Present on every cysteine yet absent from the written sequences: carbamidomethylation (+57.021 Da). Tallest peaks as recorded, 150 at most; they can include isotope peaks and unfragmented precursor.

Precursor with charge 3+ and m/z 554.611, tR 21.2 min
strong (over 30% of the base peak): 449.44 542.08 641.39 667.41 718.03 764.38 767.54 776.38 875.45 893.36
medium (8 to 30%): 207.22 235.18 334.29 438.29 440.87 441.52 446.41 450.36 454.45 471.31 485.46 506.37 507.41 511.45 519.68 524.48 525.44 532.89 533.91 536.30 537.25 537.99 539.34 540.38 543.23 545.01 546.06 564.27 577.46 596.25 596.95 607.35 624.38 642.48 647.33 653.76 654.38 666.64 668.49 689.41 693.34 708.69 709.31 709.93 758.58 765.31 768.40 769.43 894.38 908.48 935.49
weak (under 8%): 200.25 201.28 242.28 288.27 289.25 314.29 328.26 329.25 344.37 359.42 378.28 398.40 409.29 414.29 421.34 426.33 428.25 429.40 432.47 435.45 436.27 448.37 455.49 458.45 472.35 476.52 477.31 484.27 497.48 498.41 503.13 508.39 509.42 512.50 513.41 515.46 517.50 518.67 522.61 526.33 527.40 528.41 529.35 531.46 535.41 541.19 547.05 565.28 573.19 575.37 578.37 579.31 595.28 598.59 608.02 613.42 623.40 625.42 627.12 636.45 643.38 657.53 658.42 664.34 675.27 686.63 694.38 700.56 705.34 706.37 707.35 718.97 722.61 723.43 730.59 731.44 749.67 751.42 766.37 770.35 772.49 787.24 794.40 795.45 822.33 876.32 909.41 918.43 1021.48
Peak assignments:
y_3 +CAK	378.28
y_5 +DA	564.27
y_6 +E	693.34
y_7 +A	764.38
y_8 +E	893.36
y_9 +K	1021.48
y_9²⁺	511.45
y_11²⁺ +AV	596.25
y_12²⁺ +D	653.76
y_13²⁺ +Q	718.03
y_14²⁺ +V	767.54
b_4	471.31
b_6 +AV	641.39
b_9²⁺ +KEA	485.46
b_11²⁺ +ED	607.35
b_6-H2O	623.40
b_6-NH3	624.38
a_3	328.26
y_4 or b_8²⁺	449.44
b_14²⁺ or y_14-H2O²⁺	758.58
b_4 iso1	472.35
y_5 iso1	565.28
b_6-NH3 iso1	625.42
b_6 iso1	642.48
y_6 iso1	694.38
y_7 iso1	765.31
y_8 iso1	894.38
Sequence: KVQDAVKEAEDACAK - 99%
PTMs: only the fixed ones
Formula: C68H116N20O26S
Bonds covered: 11 of 14
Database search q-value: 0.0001
Order taken from the database: A5-V6, C13-K15

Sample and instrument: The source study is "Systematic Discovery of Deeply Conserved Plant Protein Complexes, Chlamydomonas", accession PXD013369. This sample is of Chlamydomonas reinhardtii origin. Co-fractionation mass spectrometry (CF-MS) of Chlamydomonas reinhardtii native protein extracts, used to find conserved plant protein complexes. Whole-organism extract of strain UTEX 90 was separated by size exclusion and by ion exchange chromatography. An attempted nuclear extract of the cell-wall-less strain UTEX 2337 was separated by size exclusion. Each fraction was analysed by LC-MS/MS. Experimental condition: run type: fraction series; material: whole cells; fraction: 50. Enzyme used for proteolysis: trypsin. Fragmentation was done with CID. Fragment tolerance: 0.5 m/z.